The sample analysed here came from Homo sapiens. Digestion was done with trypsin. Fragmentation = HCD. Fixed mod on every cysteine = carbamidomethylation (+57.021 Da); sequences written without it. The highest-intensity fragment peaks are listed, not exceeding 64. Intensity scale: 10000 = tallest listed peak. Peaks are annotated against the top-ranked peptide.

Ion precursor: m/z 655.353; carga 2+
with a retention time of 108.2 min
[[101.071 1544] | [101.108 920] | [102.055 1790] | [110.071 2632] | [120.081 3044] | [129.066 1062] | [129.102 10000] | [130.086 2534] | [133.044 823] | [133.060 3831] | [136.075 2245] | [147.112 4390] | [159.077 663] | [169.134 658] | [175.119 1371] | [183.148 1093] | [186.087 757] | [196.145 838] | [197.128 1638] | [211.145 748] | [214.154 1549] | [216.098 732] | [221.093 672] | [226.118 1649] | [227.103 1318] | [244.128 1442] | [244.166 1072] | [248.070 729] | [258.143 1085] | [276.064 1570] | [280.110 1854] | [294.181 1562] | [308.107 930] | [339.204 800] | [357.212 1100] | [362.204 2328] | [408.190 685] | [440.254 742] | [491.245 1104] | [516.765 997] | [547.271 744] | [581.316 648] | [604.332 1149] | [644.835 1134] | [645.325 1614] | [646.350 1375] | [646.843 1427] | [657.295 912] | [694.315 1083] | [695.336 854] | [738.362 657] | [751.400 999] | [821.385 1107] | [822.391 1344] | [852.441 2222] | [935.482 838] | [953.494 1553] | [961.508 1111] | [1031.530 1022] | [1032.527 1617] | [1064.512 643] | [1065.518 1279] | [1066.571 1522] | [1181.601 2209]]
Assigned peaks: y1 +K = 147.112; y3 +SQ = 362.204; y4 +E = 491.245; y5 +L = 604.332; y6 +F = 751.400; y7 +T = 852.441; y8 +T = 953.494; y9 +L = 1066.571; y10 +D = 1181.601; b2 +KD = 244.128; b3 +L = 357.212; y1-H2O = 129.102; y1-NH3 = 130.086; y2-NH3 = 258.143; y8-H2O = 935.482; b2-H2O = 226.118; b2-NH3 = 227.103; b3-H2O = 339.204; b4-H2O = 440.254; a1 = 101.108; parent-H2O++ = 646.350; parent-NH3++ = 646.843; imm. Q = 101.071; imm. E = 102.055; imm. F = 120.081
Peptide matches: {"KDLTTFLESQK": "very strong, 99%"}
Formula: C58H96N14O20 | Theoretical neutral mass: 1308.6925 Da | Backbone bonds with an ion: 9 of 10 | Protein's organism: Homo sapiens | Order not fixed by the main ion series: S9-Q10